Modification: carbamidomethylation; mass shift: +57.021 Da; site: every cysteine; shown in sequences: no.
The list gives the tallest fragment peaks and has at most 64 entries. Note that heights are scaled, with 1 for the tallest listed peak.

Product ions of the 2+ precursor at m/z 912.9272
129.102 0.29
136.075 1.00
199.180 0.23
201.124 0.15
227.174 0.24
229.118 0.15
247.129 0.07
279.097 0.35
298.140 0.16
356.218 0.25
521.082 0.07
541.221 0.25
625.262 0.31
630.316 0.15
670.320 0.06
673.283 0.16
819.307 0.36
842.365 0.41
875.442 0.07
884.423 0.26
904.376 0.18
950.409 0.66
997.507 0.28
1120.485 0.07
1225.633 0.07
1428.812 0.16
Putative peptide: LLEVEYQPEAAGDYDL
How sure: 90%
Modifications: none
Formula: C82H121N17O30
Mass error: -3.7 ppm
Intensity explained: 54%
Bond coverage: 4 of 15
Measured neutral mass: 1823.840 Da
Residues whose order the peaks leave open: V4-Q7, P8-Y14, D15-L16
Explained peaks:
136.075  imm Y
199.180  a(2)
227.174  b(2)
229.118  y(2)-H2O
247.129  y(2)
279.097  internal DY
298.140  internal PEA
356.218  b(3)
541.221  internal PEAAGD
875.442  b(7)
950.409  y(9)

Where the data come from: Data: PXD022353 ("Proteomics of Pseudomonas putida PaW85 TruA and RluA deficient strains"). The sample comes from Pseudomonas putida KT2440. Sample conditions: strain: PaW85 (KT2440 isogenic); material: whole cells; genotype: rluA deletion; medium: M9 glucose + casamino acids; time: mid-log phase. Digestion: trypsin. Instrument for these spectra: LTQ Orbitrap XL.